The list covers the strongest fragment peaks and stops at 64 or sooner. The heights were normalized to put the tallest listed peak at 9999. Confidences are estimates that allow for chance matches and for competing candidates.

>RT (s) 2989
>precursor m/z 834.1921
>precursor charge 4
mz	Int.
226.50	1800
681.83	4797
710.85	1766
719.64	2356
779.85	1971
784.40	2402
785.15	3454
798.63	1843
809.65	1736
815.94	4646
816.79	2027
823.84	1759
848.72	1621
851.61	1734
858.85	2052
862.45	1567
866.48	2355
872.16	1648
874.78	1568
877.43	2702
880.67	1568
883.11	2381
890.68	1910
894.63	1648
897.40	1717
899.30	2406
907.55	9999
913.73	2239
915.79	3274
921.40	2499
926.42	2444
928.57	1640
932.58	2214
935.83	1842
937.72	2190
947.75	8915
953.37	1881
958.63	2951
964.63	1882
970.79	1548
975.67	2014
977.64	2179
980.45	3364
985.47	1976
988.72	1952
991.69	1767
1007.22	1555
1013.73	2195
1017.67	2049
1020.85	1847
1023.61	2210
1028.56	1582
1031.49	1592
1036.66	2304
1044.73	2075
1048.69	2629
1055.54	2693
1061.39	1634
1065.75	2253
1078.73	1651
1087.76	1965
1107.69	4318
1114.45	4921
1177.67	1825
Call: MQEPLKPIVAPSQTPSPQNLEAAPQPPPRSK
Estimated confidence: 0.90
Not ruled out: none close
Modifications: none; Calculated mass: 3332.7551 Da; Explained intensity: 25%; Measured neutral mass: 3332.739 Da; Order taken from the database: M1-I8, Q13-T14, P15-L20, A23-K31
Fragment assignments: 907.55 is y17++; 1114.45 is y21++; 681.83 is y19+++; 1107.69 is b10; 1048.69 is y10; 1036.66 is b9; 1065.75 is y20++; 937.72 is b8; 977.64 is y9; 1177.67 is y11; 809.65 is y7 or b15++

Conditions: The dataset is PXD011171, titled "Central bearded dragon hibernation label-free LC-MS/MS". Source species: Pogona vitticeps. Digestion of the proteins employed trypsin. The instrument in this experiment was Orbitrap Fusion Lumos. Fragment m/z values are accurate only to about 0.5.